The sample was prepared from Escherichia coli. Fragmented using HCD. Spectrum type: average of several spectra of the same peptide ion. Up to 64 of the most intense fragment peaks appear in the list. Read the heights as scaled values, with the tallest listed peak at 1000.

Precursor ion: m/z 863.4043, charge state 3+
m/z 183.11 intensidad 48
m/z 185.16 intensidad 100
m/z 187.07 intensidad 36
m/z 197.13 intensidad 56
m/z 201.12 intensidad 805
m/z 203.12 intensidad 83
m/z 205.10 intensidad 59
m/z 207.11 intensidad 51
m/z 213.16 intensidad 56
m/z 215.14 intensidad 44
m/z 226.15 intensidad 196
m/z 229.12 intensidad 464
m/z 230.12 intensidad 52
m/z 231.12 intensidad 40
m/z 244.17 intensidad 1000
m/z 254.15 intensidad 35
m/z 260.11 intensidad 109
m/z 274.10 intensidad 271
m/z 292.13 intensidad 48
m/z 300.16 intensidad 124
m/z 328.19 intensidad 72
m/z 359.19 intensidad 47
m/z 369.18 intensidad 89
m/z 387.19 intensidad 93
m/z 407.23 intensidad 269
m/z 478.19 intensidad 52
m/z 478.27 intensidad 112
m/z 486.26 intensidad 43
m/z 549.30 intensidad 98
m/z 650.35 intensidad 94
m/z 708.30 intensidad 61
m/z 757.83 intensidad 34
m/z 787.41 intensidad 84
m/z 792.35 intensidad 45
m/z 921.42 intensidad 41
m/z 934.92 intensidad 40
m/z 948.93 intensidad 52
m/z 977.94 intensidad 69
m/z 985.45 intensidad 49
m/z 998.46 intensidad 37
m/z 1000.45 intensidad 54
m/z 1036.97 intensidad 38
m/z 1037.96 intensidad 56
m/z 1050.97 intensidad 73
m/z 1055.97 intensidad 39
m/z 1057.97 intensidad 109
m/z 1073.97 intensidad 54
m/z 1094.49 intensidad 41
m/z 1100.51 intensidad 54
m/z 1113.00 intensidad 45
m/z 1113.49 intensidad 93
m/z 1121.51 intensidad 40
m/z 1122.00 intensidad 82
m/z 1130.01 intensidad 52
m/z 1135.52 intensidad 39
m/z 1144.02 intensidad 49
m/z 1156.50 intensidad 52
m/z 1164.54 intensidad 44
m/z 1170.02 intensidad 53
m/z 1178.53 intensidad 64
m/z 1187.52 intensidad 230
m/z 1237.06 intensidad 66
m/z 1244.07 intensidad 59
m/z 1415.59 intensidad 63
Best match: DLACLGFSADLVMQSFCHTAAYPK
Est. probability: 0.90
Formula: C115H174N28O34S3; Calculated mass: 2587.1909 Da; Share of listed intensity explained: 64%; Cleavages seen: 8 of 23; Protein: Aconitate hydratase B (acnB, P36683); Protein positions: 427-450
Fragment annotation:
  185.16 int LV-CO
  187.07 int AD
  201.12 a2
  203.12 int VM-CO
  205.10 int GF
  213.16 int LV
  226.15 y2-H2O
  229.12 b2
  230.12 b2 M+1
  231.12 int VM
  244.17 y2
  260.11 int MQ
  274.10 int SAD
  292.13 int GFS
  300.16 b3
  328.19 int DLV
  387.19 int SADL
  407.23 y3
  478.27 y4
  549.30 y5
  650.35 y6
  787.41 y7
  1055.97 b20(2+)